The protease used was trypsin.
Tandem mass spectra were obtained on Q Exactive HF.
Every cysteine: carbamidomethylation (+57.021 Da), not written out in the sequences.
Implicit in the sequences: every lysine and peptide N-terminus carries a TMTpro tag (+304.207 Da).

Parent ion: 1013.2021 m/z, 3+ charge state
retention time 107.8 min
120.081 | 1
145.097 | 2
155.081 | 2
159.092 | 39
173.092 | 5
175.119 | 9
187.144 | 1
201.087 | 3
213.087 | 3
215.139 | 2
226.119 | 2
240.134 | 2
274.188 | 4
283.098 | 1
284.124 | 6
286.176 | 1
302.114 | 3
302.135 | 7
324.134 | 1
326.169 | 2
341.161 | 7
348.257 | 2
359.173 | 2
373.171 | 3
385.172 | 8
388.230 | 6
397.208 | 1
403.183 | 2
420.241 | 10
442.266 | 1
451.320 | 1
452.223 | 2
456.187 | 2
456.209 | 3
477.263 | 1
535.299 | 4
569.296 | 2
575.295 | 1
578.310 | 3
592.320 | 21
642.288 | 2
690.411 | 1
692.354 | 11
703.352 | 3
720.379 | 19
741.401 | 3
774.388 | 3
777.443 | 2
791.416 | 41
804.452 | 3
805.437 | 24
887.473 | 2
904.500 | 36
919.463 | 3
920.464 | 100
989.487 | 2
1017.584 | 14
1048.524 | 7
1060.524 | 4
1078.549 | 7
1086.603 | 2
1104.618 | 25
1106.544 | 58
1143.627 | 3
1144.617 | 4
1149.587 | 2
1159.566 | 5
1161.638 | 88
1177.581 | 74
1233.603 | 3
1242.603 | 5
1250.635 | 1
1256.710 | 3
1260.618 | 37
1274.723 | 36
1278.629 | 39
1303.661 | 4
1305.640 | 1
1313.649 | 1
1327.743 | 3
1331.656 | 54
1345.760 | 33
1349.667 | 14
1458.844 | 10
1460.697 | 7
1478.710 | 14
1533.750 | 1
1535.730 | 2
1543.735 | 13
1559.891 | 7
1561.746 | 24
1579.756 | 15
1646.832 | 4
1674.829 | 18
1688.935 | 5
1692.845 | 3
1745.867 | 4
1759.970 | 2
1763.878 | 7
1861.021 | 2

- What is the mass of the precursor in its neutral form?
  3036.584 Da, found by subtracting 1.00728 from the m/z and multiplying the difference by 3.

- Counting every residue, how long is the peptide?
  Length: 26 residues.

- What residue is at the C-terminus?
  Residue: arginine (R).

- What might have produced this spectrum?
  {"N[Deamidated]GTNLDWATAETLALGSLLAQGFNVR": 0.99}

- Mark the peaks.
  imm(F): 120.081
AT-28 internal: 145.097
AT-18 internal: 155.081
imm(W): 159.092
AT internal: 173.092
y1: 175.119
TL-28 internal: 187.144
AE internal: 201.087
TL internal: 215.139
y2: 274.188
TAE-18 internal: 284.124
TLA internal: 286.176
DW internal: 302.114
TAE internal: 302.135
WAT-18 internal: 341.161
WAT internal: 359.173
ATAE internal: 373.171
y3: 388.230
TAET internal: 403.183
b1: 420.241
b2: 477.263
y4: 535.299
y5-17: 575.295
b3: 578.310
y5: 592.320
b4: 692.354
y6-17: 703.352
y6: 720.379
y7-17: 774.388
a5: 777.443
y7: 791.416
b5: 805.437
y8-17: 887.473
y8: 904.500
b6: 920.464
y9: 1017.584
a7: 1078.549
y10-18: 1086.603
y10: 1104.618
b7: 1106.544
y11-18: 1143.627
y11-17: 1144.617
a8: 1149.587
b8-18: 1159.566
y11: 1161.638
b8: 1177.581
a9: 1250.635
y12-18: 1256.710
b9-18: 1260.618
y12: 1274.723
b9: 1278.629
y13-18: 1327.743
b10-18: 1331.656
y13: 1345.760
b10: 1349.667
y14: 1458.844
b11-18: 1460.697
b11: 1478.710
y15: 1559.891
b12-18: 1561.746
b12: 1579.756
b13-18: 1674.829
y16: 1688.935
b13: 1692.845
b14-18: 1745.867
y17: 1759.970
b14: 1763.878
y18: 1861.021

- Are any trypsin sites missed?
  Zero.

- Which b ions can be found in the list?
  b1, b2, b3, b4, b5, b6, b7, b8, b9, b10, b11, b12, b13 and b14.

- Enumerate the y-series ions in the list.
  y1, y2, y3, y4, y5, y6, y7, y8, y9, y10, y11, y12, y13, y14, y15, y16, y17 and y18.